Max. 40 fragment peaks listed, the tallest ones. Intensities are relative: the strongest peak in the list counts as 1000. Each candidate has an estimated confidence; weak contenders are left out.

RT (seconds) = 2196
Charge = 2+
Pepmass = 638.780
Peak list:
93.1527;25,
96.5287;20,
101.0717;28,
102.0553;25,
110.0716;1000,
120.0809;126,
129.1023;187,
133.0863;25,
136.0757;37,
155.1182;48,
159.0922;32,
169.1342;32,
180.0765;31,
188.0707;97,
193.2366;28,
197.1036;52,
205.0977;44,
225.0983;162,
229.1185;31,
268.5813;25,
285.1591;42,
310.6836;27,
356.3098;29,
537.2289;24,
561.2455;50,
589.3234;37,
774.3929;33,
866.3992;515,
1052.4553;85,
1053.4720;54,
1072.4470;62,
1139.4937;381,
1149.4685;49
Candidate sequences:
1. HSADMRPYNW (high)
Modified residues: none
Molecular formula: C56H77N17O16S
Share of listed intensity explained: 69%
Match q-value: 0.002
Protein match: F-box/WD repeat-containing protein 5 (FBXW5, Q969U6)
Protein positions: 129-138
Protein's organism: Homo sapiens
Labelled peaks: y1 (205.0977), y6 (866.3992), y8 (1052.4553), y9 (1139.4937), b2 (225.0983), y9-H2O(2+) (561.2455), a2 (197.1036), imm H (110.0716), imm Y (136.0757), imm W (159.0922)

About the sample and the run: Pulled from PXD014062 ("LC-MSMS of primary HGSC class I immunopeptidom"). Source organism: Homo sapiens. Sample conditions: material: ovarian tumor tissue; clinical group: high-grade serous ovarian carcinoma; extract: MHC class I immunoprecipitated peptides (W6/32). Peptides analyzed as is, no protease digest. For these measurements the instrument was Q Exactive HF.